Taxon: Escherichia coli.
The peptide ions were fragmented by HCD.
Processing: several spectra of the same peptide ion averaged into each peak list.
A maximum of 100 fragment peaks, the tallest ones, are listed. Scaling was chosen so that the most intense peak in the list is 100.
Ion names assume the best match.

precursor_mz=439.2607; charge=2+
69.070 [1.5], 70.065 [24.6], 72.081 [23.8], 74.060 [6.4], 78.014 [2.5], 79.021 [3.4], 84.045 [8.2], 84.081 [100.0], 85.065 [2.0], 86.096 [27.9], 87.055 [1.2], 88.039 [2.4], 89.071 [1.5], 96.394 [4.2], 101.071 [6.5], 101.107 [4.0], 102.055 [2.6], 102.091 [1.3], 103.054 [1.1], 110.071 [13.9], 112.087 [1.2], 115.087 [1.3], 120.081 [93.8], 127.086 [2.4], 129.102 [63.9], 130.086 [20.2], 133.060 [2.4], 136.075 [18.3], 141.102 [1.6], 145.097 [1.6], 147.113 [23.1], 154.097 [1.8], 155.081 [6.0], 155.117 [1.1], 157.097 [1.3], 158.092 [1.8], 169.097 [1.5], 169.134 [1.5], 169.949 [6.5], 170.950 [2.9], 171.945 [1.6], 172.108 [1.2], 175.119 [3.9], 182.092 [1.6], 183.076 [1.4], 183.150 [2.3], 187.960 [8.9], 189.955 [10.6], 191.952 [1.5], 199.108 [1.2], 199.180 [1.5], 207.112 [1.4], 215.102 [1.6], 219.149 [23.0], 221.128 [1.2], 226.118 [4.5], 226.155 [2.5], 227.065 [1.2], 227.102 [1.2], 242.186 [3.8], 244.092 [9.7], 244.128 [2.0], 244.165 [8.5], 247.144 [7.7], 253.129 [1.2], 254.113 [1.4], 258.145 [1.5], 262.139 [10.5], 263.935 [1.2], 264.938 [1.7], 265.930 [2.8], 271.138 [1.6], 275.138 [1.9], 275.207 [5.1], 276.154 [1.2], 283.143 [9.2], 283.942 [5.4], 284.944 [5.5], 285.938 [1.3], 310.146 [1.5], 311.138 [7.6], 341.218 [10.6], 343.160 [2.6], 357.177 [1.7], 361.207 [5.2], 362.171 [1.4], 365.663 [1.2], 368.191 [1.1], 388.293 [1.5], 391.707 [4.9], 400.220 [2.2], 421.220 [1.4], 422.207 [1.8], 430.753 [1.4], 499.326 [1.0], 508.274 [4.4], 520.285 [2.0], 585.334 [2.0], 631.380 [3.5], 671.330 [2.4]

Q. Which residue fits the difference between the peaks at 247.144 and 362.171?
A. Peak-to-peak difference 115.027; matches aspartate (D), residue mass 115.027.

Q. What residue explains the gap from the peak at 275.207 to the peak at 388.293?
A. Observed difference: 113.086. Matching residue: leucine or isoleucine (L/I). Residue mass: 113.084.

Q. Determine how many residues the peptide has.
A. Number of residues: 7.

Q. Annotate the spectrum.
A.
mz,ion
147.113,y1 +K
275.207,y2 +K
388.293,y3 +L
631.380,y5 +DQ
247.144,b2 +FV
362.171,b3 +D
129.102,y1-H2O
130.086,y1-NH3
499.326,y4-NH3
219.149,a2
430.753,prec-NH3(2+)
343.160,int(VDQ)
357.177,int(DQL)
72.081,immonium V
84.045,immonium Q-NH3
84.081,immonium K-NH3
86.096,immonium L/I
88.039,immonium D
101.071,immonium Q
101.107,immonium K
120.081,immonium F

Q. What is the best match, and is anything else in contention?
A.
- FVDQLKK, probability 98%

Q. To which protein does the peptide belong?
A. Lipopolysaccharide export system permease protein LptG (lptG, P0ADC6), residues 35 to 41.

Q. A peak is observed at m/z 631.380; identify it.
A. The ion y5 accounts for m/z 631.380: the last 5 residues (DQLKK), charge 1+.

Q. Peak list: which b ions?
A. b2 and b3.

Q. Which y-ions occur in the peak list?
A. y1, y2, y3 and y5.